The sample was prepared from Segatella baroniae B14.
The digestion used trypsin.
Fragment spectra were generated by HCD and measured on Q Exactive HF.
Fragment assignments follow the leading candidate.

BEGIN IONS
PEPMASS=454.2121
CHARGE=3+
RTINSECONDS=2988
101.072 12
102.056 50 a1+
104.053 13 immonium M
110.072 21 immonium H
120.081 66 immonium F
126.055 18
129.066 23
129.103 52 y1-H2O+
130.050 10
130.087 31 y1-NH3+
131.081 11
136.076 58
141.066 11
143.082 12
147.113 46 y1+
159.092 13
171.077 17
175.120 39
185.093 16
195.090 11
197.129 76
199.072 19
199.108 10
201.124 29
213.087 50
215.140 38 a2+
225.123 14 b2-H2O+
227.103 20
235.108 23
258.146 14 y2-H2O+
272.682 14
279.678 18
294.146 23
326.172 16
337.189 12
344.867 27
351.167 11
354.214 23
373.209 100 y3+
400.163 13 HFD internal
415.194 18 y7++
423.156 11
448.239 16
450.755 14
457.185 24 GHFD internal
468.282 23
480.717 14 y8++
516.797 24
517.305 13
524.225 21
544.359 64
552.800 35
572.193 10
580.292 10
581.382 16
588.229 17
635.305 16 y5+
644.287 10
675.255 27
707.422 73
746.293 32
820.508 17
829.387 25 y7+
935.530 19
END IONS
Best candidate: ELASMGHFDPEK 99%
Modified residues: none | Chemical formula: C59H89N15O20S | Calculated monoisotopic mass: 1359.6129 Da | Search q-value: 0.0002 | Protein match: Putative outer membrane protein (PBR_0535, D8DZS0) | Residues: 410-421 | Neutral mass: 1359.614 Da | Order taken from the database: E1-S4, G6-H7, F8-D9, P10-E11